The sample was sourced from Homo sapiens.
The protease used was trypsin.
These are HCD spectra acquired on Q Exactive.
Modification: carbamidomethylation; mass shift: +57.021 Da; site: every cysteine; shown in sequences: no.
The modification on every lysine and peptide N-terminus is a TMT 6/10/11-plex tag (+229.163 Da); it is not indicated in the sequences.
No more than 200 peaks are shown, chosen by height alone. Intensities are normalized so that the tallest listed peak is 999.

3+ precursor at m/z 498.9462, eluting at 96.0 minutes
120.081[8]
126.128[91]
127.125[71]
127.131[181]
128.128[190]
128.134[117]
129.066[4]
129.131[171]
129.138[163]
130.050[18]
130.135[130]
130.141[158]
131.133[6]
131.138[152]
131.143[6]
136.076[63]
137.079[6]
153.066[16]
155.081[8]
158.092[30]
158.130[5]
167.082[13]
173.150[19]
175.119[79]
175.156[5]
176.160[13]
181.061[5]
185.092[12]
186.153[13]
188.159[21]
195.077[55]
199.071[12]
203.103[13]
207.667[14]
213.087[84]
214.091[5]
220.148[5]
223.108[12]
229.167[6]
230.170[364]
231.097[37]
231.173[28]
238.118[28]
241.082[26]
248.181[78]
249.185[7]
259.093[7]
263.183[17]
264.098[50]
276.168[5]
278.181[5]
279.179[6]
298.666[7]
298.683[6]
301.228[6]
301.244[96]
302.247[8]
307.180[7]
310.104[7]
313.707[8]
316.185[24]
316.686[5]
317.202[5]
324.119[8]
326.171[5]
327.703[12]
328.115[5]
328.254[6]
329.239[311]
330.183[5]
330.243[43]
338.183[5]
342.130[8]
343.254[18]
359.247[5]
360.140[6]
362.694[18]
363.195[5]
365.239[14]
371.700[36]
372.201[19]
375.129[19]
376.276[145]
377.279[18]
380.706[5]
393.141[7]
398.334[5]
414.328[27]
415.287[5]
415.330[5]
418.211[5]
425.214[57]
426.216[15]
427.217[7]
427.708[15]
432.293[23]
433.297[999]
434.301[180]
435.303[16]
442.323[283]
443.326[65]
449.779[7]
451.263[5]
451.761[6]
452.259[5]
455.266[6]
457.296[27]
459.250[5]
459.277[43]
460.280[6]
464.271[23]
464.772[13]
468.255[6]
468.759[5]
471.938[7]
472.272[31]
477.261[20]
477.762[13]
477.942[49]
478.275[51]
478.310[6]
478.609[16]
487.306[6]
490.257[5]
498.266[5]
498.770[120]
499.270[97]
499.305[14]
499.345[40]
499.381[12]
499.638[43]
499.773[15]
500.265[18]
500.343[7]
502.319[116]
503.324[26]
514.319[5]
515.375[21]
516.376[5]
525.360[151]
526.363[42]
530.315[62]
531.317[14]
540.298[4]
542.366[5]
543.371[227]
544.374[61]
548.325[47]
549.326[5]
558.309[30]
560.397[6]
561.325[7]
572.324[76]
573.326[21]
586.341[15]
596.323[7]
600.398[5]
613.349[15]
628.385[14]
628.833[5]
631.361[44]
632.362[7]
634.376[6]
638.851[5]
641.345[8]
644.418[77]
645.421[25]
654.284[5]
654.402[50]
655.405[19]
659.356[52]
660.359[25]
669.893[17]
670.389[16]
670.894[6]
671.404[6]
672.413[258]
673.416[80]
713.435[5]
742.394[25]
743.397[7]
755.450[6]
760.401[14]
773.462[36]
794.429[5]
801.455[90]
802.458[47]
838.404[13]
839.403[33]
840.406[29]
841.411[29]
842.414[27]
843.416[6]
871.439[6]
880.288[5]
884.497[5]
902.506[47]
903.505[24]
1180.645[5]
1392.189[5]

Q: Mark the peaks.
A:
376.276,y1 +K
433.297,y2 +G
329.239,b1 +V
442.323,b2 +I
543.371,b3 +T
672.413,b4 +E
801.455,b5 +E
359.247,y1-NH3
415.287,y2-H2O
530.315,y3-NH3
525.360,b3-H2O
654.402,b4-H2O
884.497,b6-CH4SO
301.244,a1
414.328,a2
515.375,a3
644.418,a4
773.462,a5
203.103,internal TE-CO
213.087,internal TE-H2O
231.097,internal TE
241.082,internal EE-H2O
259.093,internal EE
342.130,internal TEE-H2O
360.140,internal TEE
230.170,cleaved tag
126.128,tag reporter
127.125,tag reporter
127.131,tag reporter
128.128,tag reporter
128.134,tag reporter
129.131,tag reporter
129.138,tag reporter
130.135,tag reporter
130.141,tag reporter
131.133,tag reporter
131.138,tag reporter
131.143,tag reporter
214.091,internal TE-H2O iso1
231.173,cleaved tag iso1
302.247,a1 iso1
330.243,b1 iso1
377.279,y1 iso1
415.330,a2 iso1
434.301,y2 iso1
435.303,y2 iso2
443.326,b2 iso1
516.376,a3 iso1
526.363,b3-H2O iso1
531.317,y3-NH3 iso1
544.374,b3 iso1
645.421,a4 iso1
655.405,b4-H2O iso1
673.416,b4 iso1
802.458,b5 iso1

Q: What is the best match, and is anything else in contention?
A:
#1 VITEEM(+15.99)NGK - 0.99

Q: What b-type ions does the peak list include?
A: b1, b2, b3, b4 and b5.

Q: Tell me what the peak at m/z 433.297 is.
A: The peak at m/z 433.297 is y2: the last 2 residues (GK), charge 1+.